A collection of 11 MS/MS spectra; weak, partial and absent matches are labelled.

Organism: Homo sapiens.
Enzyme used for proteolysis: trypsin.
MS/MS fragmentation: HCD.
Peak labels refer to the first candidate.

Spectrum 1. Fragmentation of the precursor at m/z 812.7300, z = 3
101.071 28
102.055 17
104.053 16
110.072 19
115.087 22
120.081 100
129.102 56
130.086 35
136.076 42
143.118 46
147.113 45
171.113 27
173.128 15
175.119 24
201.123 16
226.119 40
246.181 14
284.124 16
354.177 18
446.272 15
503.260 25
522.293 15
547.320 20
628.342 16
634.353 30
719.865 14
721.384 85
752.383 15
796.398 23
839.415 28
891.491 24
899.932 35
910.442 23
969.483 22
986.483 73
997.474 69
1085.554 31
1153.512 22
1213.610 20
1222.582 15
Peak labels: 147.113 [y1] | 246.181 [y2] | 522.293 [y4] | 752.383 [y6] | 839.415 [y7] | 986.483 [y8] | 1085.554 [y9] | 1213.610 [y10] | 719.865 [y12²⁺] | 796.398 [b6] | 910.442 [b7] | 997.474 [b8] | 1222.582 [b10] | 129.102 [y1-H2O] | 130.086 [y1-NH3] | 969.483 [a8] | 226.119 [PQ internal] | 354.177 [PQQ internal] | 503.260 [QQVF internal] | 101.071 [imm Q] | 102.055 [imm E] | 120.081 [imm F] | 136.076 [imm Y]
Possible identities:
1. IRAYYENSPQQVFSTEFEVK as its M+1 isotope, 85%
Bonds covered: 11 of 19
Stretches of unproven order: I1-E6, P9-Q10, T15-E16, F17-E18

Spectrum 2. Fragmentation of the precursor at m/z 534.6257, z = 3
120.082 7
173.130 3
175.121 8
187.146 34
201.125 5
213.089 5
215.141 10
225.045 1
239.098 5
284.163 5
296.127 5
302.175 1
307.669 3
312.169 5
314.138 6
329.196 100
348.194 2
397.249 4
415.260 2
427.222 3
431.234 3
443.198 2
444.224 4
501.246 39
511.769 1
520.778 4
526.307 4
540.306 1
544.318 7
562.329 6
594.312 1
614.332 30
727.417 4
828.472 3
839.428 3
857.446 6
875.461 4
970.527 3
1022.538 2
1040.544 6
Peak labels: 175.121 [y1] | 329.196 [y3] | 444.224 [y4] | 501.246 [y5] | 614.332 [y6] | 307.669 [y6²⁺] | 727.417 [y7] | 828.472 [y8] | 1040.544 [y10] | 520.778 [y10²⁺] | 594.312 [y11²⁺] | 215.141 [b2] | 302.175 [b3] | 415.260 [b4] | 562.329 [b5] | 875.461 [b8] | 312.169 [y3-NH3] | 1022.538 [y10-H2O] | 511.769 [y10-H2O²⁺] | 284.163 [b3-H2O] | 397.249 [b4-H2O] | 544.318 [b5-H2O] | 857.446 [b8-H2O] | 970.527 [b9-H2O] | 187.146 [a2] | 173.130 [LS-CO internal] | 201.125 [LS internal] | 213.089 [PD internal] | 296.127 [PDT-H2O internal] | 314.138 [PDT internal] | 348.194 [SLF internal] | 427.222 [PDTL internal] | 540.306 [PDTLL internal] | 120.082 [imm F]
Possible identities:
1. TLSLFPDTLLGDPGR, 99%
Bonds covered: 11 of 14
Stretches of unproven order: T1-L2, P6-D7, P13-G14

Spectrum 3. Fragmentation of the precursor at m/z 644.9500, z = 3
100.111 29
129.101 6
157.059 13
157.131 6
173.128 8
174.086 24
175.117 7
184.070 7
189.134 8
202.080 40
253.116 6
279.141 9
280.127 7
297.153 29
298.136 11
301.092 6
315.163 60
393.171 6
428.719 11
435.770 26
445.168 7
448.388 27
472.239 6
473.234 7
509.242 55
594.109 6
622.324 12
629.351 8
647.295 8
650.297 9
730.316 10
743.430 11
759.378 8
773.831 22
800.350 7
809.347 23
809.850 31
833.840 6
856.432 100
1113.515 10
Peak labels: 175.117 [y1] | 509.242 [y4] | 622.324 [y5] | 759.378 [y6] | 856.432 [y7] | 428.719 [y7²⁺] | 650.297 [y11²⁺] | 730.316 [y12²⁺] | 773.831 [y13²⁺] | 809.347 [y14²⁺] | 202.080 [b2] | 315.163 [b3] | 473.234 [b5] | 800.350 [y14-H2O²⁺] | 184.070 [b2-H2O] | 297.153 [b3-H2O] | 298.136 [b3-NH3] | 174.086 [a2] | 809.850 [y14²⁺+i]
Possible identities:
1. NSIASC[Carbamidomethyl]ADEQPHIGNYR as its M+1 isotope, 90%
Bonds covered: 10 of 16
Stretches of unproven order: N1-S2, A7-Q10, G14-Y16

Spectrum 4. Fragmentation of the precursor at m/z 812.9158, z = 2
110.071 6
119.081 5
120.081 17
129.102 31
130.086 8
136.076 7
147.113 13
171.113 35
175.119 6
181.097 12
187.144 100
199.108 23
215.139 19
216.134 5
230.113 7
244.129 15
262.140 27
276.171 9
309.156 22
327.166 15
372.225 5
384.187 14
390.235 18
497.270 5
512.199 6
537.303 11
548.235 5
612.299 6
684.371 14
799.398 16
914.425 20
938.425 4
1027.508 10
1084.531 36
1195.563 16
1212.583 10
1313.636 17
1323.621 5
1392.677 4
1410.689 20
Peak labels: 147.113 [y1] | 262.140 [y2] | 390.235 [y3] | 537.303 [y4] | 684.371 [y5] | 799.398 [y6] | 914.425 [y7] | 1027.508 [y8] | 1084.531 [y9] | 1212.583 [y10] | 1313.636 [y11] | 1410.689 [y12] | 215.139 [b2] | 129.102 [y1-H2O] | 130.086 [y1-NH3] | 244.129 [y2-H2O] | 372.225 [y3-H2O] | 1195.563 [y10-NH3] | 1392.677 [y12-H2O] | 187.144 [a2] | 171.113 [GI internal] | 181.097 [PT-H2O internal] | 199.108 [PT internal] | 230.113 [TQ internal] | 276.171 [FK internal] | 309.156 [PTQ-H2O internal] | 327.166 [PTQ internal] | 384.187 [PTQG internal] | 497.270 [PTQGI internal] | 612.299 [PTQGID internal] | 120.081 [imm F]
Possible identities:
1. TLPTQGIDDFFKDK, 99%
Bonds covered: 12 of 13
Stretches of unproven order: T1-L2

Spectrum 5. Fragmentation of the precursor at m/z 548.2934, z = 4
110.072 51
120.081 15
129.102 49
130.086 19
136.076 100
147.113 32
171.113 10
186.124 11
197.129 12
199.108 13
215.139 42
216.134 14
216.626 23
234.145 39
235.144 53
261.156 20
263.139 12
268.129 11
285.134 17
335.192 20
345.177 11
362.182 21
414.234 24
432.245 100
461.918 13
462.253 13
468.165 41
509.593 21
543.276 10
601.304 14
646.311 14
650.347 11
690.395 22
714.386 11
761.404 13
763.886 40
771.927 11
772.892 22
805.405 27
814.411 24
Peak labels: 147.113 [y1] | 234.145 [y2] | 335.192 [y3] | 432.245 [y4] | 216.626 [y4²⁺] | 761.404 [y7] | 714.386 [y12²⁺] | 772.892 [b12²⁺] | 129.102 [y1-H2O] | 130.086 [y1-NH3] | 216.134 [y2-H2O] | 414.234 [y4-H2O] | 362.182 [b3-H2O] | 646.311 [b5-H2O] | 601.304 [b9-H2O²⁺] | 763.886 [b12-H2O²⁺] | 814.411 [b13-H2O²⁺] | 215.139 [a2] | 171.113 [PT-CO internal] | 199.108 [PT internal] | 285.134 [HF internal] | 110.072 [imm H] | 120.081 [imm F] | 136.076 [imm Y]
Possible identities:
1. EIHFHVHRYPIDTLPTSK, 90%
Bonds covered: 7 of 17
Stretches of unproven order: E1-V6, H7-I11, T13-L14

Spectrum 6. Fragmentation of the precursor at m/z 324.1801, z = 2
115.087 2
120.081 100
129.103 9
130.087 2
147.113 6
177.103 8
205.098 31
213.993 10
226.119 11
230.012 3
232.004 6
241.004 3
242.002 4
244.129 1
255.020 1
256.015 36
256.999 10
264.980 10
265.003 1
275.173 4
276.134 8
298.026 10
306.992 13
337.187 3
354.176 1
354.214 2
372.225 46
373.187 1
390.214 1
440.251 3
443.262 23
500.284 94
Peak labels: 147.113 [y1] | 275.173 [y2] | 372.225 [y3] | 443.262 [y4] | 500.284 [y5] | 205.098 [b2] | 276.134 [b3] | 373.187 [b4] | 129.103 [y1-H2O] | 130.087 [y1-NH3] | 354.214 [y3-H2O] | 177.103 [a2] | 226.119 [PQ internal] | 354.176 [GAPQ internal] | 120.081 [imm F]
Possible identities:
1. FGAPQK, 98%
Bonds covered: 5 of 5
Stretches of unproven order: none

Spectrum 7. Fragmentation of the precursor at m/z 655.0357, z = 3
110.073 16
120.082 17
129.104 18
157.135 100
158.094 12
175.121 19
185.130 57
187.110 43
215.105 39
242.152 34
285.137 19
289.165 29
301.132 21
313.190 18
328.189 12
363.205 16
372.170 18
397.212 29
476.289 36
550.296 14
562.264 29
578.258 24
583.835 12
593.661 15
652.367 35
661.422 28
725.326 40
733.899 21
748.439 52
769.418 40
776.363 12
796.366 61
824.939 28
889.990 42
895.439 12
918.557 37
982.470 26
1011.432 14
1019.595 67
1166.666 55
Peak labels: 175.121 [y1] | 363.205 [y3] | 476.289 [y4] | 748.439 [y7] | 1019.595 [y10] | 1166.666 [y11] | 583.835 [y11²⁺] | 652.367 [y12²⁺] | 733.899 [y13²⁺] | 769.418 [y14²⁺] | 889.990 [y16²⁺] | 593.661 [y16³⁺] | 185.130 [b2] | 158.094 [y1-NH3] | 824.939 [y15-NH3²⁺] | 157.135 [a2] | 242.152 [LQ internal] | 285.137 [HF internal] | 301.132 [YH internal] | 313.190 [LQA internal] | 372.170 [AYH internal] | 110.073 [imm H] | 120.082 [imm F]
Possible identities:
1. AILQAYHFTGLSGKLTSR, 99%
Bonds covered: 10 of 17
Stretches of unproven order: A1-I2, L3-Q4, T9-L11, S12-K14, T16-S17

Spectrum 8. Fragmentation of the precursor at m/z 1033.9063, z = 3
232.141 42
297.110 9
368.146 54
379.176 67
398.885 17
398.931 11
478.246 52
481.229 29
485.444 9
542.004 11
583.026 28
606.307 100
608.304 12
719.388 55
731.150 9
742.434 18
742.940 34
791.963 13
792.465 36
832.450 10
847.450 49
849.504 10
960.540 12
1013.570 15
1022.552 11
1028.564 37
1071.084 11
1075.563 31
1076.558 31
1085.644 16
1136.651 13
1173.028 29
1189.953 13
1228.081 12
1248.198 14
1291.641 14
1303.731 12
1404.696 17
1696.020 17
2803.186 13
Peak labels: 232.141 [y2] | 379.176 [y3] | 478.246 [y4] | 606.307 [y5] | 719.388 [y6] | 847.450 [y7] | 960.540 [y8] | 1075.563 [y9] | 1404.696 [y12] | 1085.644 [b10] | 742.434 [b14²⁺] | 791.963 [b15²⁺] | 1696.020 [b16] | 1076.558 [y9+i]
Possible identities:
1. KLGLVFDNVVGIVEVINSQDIQIQVM[Oxidation]GR, 90%
Bonds covered: 12 of 27
Stretches of unproven order: K1-V10, G11-E14, N17-Q19, G27-R28

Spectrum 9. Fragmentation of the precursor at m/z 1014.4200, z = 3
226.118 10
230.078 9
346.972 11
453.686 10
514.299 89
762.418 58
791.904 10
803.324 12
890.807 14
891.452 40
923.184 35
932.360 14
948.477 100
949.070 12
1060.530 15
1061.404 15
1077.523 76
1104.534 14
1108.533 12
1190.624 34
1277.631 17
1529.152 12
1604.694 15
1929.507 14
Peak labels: 514.299 [y4] | 762.418 [y6] | 891.452 [y7] | 948.477 [y8] | 1077.523 [y9] | 1190.624 [y10] | 1277.631 [y11] | 803.324 [b7] | 932.360 [b8] | 1061.404 [b9] | 1604.694 [y14-NH3] | 230.078 [ND internal]
Possible identities:
1. ADDSREEEEENDDDNSLEGETFPLER as its M+1 isotope, 60%
2. ADDSREEEEEN[Deamidated]DDDNSLEGETFPLER, 15%
3. ADDSREEEEENDDDN[Deamidated]SLEGETFPLER, 15%

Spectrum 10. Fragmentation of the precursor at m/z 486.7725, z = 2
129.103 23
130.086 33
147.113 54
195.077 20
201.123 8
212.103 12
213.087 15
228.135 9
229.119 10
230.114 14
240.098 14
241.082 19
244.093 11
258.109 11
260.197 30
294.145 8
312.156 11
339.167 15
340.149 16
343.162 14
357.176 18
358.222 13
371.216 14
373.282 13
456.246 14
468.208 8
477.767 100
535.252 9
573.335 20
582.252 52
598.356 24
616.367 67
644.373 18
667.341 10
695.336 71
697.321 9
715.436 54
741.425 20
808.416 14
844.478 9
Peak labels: 147.113 [y1] | 260.197 [y2] | 373.282 [y3] | 616.367 [y5] | 715.436 [y6] | 358.222 [y6²⁺] | 844.478 [y7] | 258.109 [b2] | 357.176 [b3] | 129.103 [y1-H2O] | 130.086 [y1-NH3] | 240.098 [b2-H2O] | 241.082 [b2-NH3] | 339.167 [b3-H2O] | 340.149 [b3-NH3] | 468.208 [b4-NH3] | 582.252 [b5-H2O] | 695.336 [b6-H2O] | 808.416 [b7-H2O] | 230.114 [a2] | 477.767 [precursor-H2O²⁺] | 201.123 [EV-CO internal] | 228.135 [VQ internal] | 229.119 [EV internal] | 244.093 [QN[Deamidated] internal] | 343.162 [VQN[Deamidated] internal] | 456.246 [VQN[Deamidated]L internal]
Possible identities:
1. QEVQN[Deamidated]LIK, 55%
2. QEVQ[Deamidated]NLIK, 40%

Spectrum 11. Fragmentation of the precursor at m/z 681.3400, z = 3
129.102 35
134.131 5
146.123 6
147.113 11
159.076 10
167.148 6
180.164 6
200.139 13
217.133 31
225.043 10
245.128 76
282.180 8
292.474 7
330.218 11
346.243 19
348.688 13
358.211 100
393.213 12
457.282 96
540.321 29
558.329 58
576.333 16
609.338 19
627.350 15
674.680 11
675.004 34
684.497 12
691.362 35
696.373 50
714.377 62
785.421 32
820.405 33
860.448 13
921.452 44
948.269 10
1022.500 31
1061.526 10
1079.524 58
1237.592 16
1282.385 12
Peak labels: 147.113 [y1] | 346.243 [y3] | 576.333 [y5] | 691.362 [y6] | 820.405 [y7] | 921.452 [y8] | 1022.500 [y9] | 1079.524 [y10] | 1237.592 [y12] | 129.102 [y1-H2O] | 457.282 [y4-H2O] | 558.329 [y5-H2O]
Possible identities:
1. [Acetyl]-FGIVTSSAGTGTTEDTEAKK, 90%
Bonds covered: 9 of 19
Stretches of unproven order: F1-A8, G9-T10, T16-E17, A18-K19